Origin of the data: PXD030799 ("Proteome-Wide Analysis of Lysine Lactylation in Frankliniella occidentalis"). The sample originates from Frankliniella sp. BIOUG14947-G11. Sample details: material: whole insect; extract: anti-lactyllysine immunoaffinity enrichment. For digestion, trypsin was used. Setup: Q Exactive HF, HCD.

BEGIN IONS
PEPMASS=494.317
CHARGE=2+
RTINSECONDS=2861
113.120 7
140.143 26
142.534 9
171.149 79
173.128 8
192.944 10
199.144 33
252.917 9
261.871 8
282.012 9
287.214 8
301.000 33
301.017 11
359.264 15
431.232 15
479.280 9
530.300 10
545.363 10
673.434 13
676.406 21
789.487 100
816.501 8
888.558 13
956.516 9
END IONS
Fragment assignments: y6+ = 789.49; a2+ = 171.15; b2+ = 199.14; y5+ = 676.41; internal LMK(+58.01) = 431.23; y3+ = 359.26; y7+ = 888.56; y4+ = 545.36; internal VLMK(+58.01) = 530.30
Peptide call: VVLMK(+58.01)VLK
Confidence: 0.75